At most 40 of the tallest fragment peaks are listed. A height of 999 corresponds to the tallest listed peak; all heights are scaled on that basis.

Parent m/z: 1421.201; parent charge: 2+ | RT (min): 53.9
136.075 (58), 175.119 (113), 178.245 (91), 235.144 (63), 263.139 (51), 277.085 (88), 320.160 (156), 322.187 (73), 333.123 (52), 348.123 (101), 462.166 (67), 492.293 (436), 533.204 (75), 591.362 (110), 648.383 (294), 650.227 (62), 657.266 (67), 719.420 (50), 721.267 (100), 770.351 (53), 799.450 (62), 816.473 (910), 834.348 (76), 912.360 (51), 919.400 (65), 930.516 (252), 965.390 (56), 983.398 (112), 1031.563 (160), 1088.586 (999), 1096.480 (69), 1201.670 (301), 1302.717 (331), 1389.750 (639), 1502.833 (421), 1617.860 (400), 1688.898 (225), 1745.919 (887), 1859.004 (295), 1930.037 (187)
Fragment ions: -
Candidate: unassigned

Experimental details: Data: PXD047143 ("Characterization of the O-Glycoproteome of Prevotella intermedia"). Sample origin: Prevotella intermedia ATCC 25611 = DSM 20706. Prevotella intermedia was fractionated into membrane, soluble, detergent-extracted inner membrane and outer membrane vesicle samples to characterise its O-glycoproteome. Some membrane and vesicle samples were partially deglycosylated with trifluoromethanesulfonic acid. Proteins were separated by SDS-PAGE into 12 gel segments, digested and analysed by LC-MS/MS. Experimental condition: strain: ATCC 25611. The digesting enzyme was trypsin. The instrument in this experiment was Orbitrap Fusion Lumos.